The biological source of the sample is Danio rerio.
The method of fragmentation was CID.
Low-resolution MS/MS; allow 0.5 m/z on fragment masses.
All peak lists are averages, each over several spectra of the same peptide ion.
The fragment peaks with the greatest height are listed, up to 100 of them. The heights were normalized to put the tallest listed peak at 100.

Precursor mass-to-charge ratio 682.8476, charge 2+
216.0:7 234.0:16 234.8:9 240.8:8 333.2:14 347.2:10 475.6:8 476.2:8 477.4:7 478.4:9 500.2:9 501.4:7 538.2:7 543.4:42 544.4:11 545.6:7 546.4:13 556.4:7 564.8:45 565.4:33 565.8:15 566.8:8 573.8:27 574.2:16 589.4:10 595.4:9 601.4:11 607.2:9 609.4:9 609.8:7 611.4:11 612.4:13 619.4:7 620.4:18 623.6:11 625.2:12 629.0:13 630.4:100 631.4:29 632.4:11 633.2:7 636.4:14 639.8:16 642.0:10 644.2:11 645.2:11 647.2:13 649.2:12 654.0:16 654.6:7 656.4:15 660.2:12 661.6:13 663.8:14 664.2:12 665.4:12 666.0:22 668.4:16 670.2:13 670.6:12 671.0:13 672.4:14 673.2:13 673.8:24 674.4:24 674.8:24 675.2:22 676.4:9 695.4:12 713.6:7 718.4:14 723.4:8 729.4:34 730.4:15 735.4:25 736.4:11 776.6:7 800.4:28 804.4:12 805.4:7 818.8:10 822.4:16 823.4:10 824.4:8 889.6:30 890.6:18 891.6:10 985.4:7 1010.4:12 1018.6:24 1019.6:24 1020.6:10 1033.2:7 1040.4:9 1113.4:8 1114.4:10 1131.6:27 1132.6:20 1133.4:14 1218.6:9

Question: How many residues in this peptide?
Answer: Residue count: 12.

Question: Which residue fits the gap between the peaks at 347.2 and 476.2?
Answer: Gap 129.0: glutamate (E), residue mass 129.0.

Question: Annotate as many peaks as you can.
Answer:
mz,ion
333.2,y3 +VSK
543.4,y5 +PL
630.4,y6 +S
729.4,y7 +V
889.6,y8 +C[Carbamidomethyl]
1018.6,y9 +E
573.8,y10^2 +Q
609.4,y11^2 +A
347.2,b3 +FAQ
476.2,b4 +E
636.4,b5 +C[Carbamidomethyl]
735.4,b6 +V
822.4,b7 +S
1131.6,b10 +PLV
1218.6,b11 +S
612.4,y6-H2O
564.8,y10-H2O^2
619.4,b5-NH3
804.4,b7-H2O
673.8,precursor-H2O^2
544.4,y5 isotope
631.4,y6 isotope
730.4,y7 isotope
736.4,b6 isotope
823.4,b7 isotope
890.6,y8 isotope
1132.6,b10 isotope

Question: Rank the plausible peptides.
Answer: FAQEC[Carbamidomethyl]VSPLVSK
Conf.: 99%
Other candidates: n/a

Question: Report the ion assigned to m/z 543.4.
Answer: At m/z 543.4: y5, corresponding to the last 5 residues (PLVSK), charge 1+.

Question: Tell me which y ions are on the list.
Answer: y3, y5, y6, y7, y8, y9, y10 and y11.

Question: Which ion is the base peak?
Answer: m/z 630.4, ion y6, the last 6 residues (SPLVSK), charge 1+.

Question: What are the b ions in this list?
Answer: b3, b4, b5, b6, b7, b10 and b11.